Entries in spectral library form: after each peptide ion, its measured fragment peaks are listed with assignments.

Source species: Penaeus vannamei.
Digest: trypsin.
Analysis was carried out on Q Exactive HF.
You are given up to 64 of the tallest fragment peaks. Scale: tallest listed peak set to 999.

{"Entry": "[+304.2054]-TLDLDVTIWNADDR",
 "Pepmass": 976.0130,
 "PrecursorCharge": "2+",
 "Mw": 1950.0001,
 "peak_list": [[110.072, 447], [130.065, 112], [136.076, 523], [139.087, 307], [141.093, 348], [143.101, 248], [145.099, 396], [145.110, 117], [147.110, 373], [149.117, 327], [157.097, 148], [159.092, 326, "imm. W"], [159.104, 126], [163.111, 193], [175.119, 963, "y_1"], [201.183, 999], [203.184, 553], [205.191, 414], [219.193, 739], [221.194, 384], [223.201, 314], [230.113, 239], [253.079, 257], [290.146, 949, "y_2"], [305.209, 398], [323.218, 121], [328.114, 114], [362.225, 215], [388.242, 388], [406.254, 376, "b_1"], [418.292, 119], [420.238, 365], [433.264, 244], [451.315, 598], [490.325, 112], [508.337, 115], [519.337, 175, "b_2"], [554.844, 210], [564.403, 155], [565.349, 149], [611.391, 176], [634.367, 568, "b_3"], [635.379, 117], [636.311, 540], [639.896, 498], [646.378, 321], [707.431, 245], [721.425, 334], [745.449, 303], [749.398, 569], [776.331, 242, "y_6"], [838.450, 121], [848.467, 492], [860.473, 633], [862.479, 407, "b_5"], [961.556, 138, "b_6"], [967.007, 226, "p-H2O++"], [990.466, 194, "y_8"], [1089.535, 406, "y_9"], [1204.565, 176, "y_10"], [1317.645, 336, "y_11"], [1432.676, 169, "y_12"], [1545.756, 202, "y_13"], [1646.807, 405]]}
Confidence in the match: confident

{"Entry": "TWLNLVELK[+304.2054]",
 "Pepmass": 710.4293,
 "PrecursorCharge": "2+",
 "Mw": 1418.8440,
 "peak_list": [[102.055, 57, "imm. E"], [110.072, 137], [129.066, 197], [130.065, 145], [132.081, 161], [136.076, 93], [139.087, 59], [141.093, 96], [143.099, 132], [145.098, 101], [145.111, 59], [147.110, 122], [149.116, 94], [158.081, 79], [159.092, 291, "imm. W"], [163.111, 64], [175.119, 232], [187.087, 195], [188.110, 58], [200.139, 80, "internal-LN-CO"], [201.182, 377], [203.184, 135], [205.191, 137], [219.192, 284], [221.193, 165], [223.201, 148], [228.134, 354, "internal-LN"], [229.118, 88, "internal-VE"], [253.079, 166], [260.139, 757, "a_2"], [270.122, 54, "b_2-H2O"], [272.173, 112], [288.134, 999, "b_2"], [305.209, 141, "tag ion"], [327.201, 52, "internal-NLV"], [341.218, 129, "internal-LNL"], [356.195, 57], [395.268, 52], [401.217, 98, "b_3"], [420.237, 211], [451.314, 639, "y_1"], [470.242, 61], [497.250, 54, "b_4-H2O"], [506.770, 98], [515.257, 106, "b_4"], [554.277, 206], [564.399, 351, "y_2"], [583.322, 56], [599.806, 56], [610.335, 87, "b_5-H2O"], [628.341, 70, "b_5"], [638.344, 57], [669.302, 57], [675.432, 136, "y_3-H2O"], [693.440, 404, "y_3"], [792.509, 387, "y_4"], [846.357, 69], [866.457, 84], [905.595, 97, "y_5"], [1000.487, 108], [1019.642, 153, "y_6"], [1115.509, 138], [1132.706, 96, "y_7"], [1277.625, 55]]}
Confidence in the match: confident

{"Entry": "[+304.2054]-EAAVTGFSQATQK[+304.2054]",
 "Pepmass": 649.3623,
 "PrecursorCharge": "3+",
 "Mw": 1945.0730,
 "peak_list": [[101.071, 126, "imm. Q"], [110.071, 101], [136.076, 135], [139.086, 96], [141.093, 201], [143.101, 163], [143.110, 82], [145.099, 274], [145.110, 117], [147.110, 211], [159.104, 90], [163.111, 109], [175.119, 88], [177.102, 78], [201.182, 626], [203.184, 360], [205.191, 87], [216.098, 171, "internal-SQ"], [219.192, 566], [221.194, 355], [223.202, 104], [281.185, 69], [305.208, 302, "tag ion"], [376.248, 143], [379.719, 229], [405.278, 76], [408.228, 343], [418.294, 358], [434.251, 263, "b_1"], [451.313, 999, "y_1"], [489.333, 126], [505.285, 202, "b_2"], [508.338, 103], [511.825, 97], [548.335, 93, "a_3"], [561.364, 97, "y_2-H2O"], [562.347, 228, "y_2-NH3"], [576.322, 634, "b_3"], [579.373, 174, "y_2"], [621.421, 112], [633.834, 99], [647.400, 87, "a_4"], [675.393, 729, "b_4"], [680.418, 459, "y_3"], [733.444, 100, "y_4-H2O"], [751.458, 237, "y_4"], [776.442, 202, "b_5"], [807.483, 70], [815.443, 117, "b_6-H2O"], [833.461, 621, "b_6"], [862.502, 71, "y_5-NH3"], [878.527, 107], [879.520, 111, "y_5"], [952.545, 69], [980.534, 195, "b_7"], [991.610, 262], [994.598, 238], [1049.557, 86, "b_8-H2O"], [1067.559, 73, "b_8"], [1077.629, 99], [1080.613, 81], [1153.707, 91], [1154.712, 94], [1156.696, 79]]}
Confidence in the match: confident